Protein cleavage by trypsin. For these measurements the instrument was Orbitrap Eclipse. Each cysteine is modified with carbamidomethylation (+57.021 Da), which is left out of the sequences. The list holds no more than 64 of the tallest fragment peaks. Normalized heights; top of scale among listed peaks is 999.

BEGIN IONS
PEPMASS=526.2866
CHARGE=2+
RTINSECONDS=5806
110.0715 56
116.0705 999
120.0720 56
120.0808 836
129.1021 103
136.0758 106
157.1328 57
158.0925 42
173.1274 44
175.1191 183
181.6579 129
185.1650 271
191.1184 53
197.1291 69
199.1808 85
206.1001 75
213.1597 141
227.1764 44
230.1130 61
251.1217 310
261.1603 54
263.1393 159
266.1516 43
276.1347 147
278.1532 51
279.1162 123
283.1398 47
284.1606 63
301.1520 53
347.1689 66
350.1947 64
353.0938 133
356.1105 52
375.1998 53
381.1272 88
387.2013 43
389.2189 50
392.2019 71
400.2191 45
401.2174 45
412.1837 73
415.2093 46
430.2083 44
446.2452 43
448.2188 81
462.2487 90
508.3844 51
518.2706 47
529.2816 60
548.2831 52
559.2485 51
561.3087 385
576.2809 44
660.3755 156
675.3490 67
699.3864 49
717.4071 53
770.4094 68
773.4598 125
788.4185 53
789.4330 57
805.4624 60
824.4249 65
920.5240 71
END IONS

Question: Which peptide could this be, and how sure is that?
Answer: MFLVPSVMK
Reliability: 99%

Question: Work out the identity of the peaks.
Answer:
m/z 278.15: y2
m/z 561.31: y5
m/z 660.38: y6
m/z 773.46: y7
m/z 920.52: y8
m/z 279.12: b2
m/z 392.20: b3
m/z 675.35: b6
m/z 129.10: y1-18
m/z 446.25: y4-18
m/z 251.12: a2
m/z 266.15: int(VPS-18)
m/z 284.16: int(VPS)
m/z 120.08: imm F

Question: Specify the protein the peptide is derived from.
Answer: Trehalose monomycolate exporter MmpL3 (mmpL3, P9WJV5), residues 716 to 724.

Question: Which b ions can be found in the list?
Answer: b2, b3 and b6.

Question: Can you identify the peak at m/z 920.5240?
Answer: The ion observed at m/z 920.5240 is y8. It represents the last 8 residues (FLVPSVMK), charge 1+.